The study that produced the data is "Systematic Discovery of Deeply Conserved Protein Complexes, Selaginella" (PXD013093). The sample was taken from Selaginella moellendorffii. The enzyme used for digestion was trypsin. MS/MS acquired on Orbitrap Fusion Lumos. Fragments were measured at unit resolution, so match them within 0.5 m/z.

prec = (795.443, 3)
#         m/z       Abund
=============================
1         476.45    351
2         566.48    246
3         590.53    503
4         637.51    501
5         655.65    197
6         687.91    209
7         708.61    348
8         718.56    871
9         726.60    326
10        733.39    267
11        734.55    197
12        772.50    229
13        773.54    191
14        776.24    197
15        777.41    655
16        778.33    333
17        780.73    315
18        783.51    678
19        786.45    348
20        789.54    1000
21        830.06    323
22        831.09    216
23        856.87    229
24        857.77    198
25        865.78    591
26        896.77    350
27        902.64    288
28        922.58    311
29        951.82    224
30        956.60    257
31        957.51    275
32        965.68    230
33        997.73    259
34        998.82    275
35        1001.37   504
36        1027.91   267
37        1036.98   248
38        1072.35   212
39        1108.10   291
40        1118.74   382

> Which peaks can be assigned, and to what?
476.45 y4, 590.53 y5, 718.56 y6, 789.54 y7, 902.64 y8, 1118.74 y10, 830.06 y16^2, 865.78 y17^2, 965.68 y19^2, 1001.37 y20^2, 1036.98 y21^2, 1072.35 y22^2, 1108.10 y23^2, 655.65 b8, 726.60 b9, 896.77 b11, 997.73 b12, 998.82 b22^2, 772.50 y7-NH3, 1027.91 y21-H2O^2, 637.51 b8-H2O

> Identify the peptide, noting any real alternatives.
{"GLAAAASIAAVTAVVDTLAQNSTLR": "99%"}

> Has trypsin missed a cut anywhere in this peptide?
Missed cleavages: none.

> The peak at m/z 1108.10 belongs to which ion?
The ion y23^2 accounts for m/z 1108.10: the last 23 residues (AAAASIAAVTAVVDTLAQNSTLR), charge 2+.